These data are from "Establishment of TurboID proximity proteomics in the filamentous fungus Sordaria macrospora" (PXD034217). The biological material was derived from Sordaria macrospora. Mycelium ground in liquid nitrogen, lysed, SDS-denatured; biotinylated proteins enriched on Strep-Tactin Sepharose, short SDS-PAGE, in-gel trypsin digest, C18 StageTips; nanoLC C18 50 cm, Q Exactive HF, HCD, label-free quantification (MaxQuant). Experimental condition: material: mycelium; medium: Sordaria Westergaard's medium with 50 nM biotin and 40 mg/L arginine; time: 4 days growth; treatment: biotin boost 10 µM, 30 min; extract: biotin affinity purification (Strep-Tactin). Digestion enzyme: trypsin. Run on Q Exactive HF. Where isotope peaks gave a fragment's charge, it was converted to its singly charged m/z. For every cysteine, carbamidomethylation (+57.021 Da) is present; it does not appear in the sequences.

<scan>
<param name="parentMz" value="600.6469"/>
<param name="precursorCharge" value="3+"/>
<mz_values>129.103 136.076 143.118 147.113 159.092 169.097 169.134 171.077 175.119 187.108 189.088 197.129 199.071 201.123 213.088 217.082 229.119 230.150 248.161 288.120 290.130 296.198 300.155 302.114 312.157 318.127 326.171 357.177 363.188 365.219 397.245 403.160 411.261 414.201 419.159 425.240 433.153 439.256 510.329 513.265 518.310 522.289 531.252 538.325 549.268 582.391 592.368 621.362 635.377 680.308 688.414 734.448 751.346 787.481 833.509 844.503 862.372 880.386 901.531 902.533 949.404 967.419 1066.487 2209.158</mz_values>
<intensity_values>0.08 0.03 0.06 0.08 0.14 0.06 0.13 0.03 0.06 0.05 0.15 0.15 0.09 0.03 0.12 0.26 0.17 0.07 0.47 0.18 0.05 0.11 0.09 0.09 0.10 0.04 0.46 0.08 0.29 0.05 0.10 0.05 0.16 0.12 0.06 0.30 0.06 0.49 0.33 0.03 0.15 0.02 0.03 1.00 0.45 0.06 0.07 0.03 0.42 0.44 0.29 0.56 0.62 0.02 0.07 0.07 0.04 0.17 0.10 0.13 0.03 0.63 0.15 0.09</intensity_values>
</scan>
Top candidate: VPDLIPVVSEAMWDTK [99%]
Mods: none; Theoretical neutral mass: 1798.9175 Da; Error: +0.7 ppm; Backbone bonds with an ion: 14 of 15; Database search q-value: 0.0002; Protein: Elongation factor 3 (SMACR_03040, A0A8S8ZNZ7); Position in protein: 174-189; Precursor neutral mass: 1798.919 Da
Annotated peaks: y1 = 147.113, y2 = 248.161, y3 = 363.188, y4 = 549.268, y5 = 680.308, y6 = 751.346, y7 = 880.386, y8 = 967.419, y9 = 1066.487, b2 = 197.129, b3 = 312.157, b4 = 425.240, b5 = 538.325, b6 = 635.377, b7 = 734.448, b8 = 833.509, y1-H2O = 129.103, y2-H2O = 230.150, y4-H2O = 531.252, y7-H2O = 862.372, y8-H2O = 949.404, b9-H2O = 902.533, a2 = 169.134, a4 = 397.245, a5 = 510.329, int(VS-H2O) = 169.097, int(VS) = 187.108, int(SE-CO) = 189.088, int(SE-H2O) = 199.071, int(DL-CO) = 201.123, int(PD) = 213.088, int(SE) = 217.082, int(DL) = 229.119, int(SEA) = 288.120, int(PVV) = 296.198, int(WD) = 302.114, int(MW) = 318.127, int(PDL) = 326.171, int(WDT) = 403.160, int(SEAM) = 419.159, int(MWD) = 433.153, int(PDLI) = 439.256, W immonium = 159.092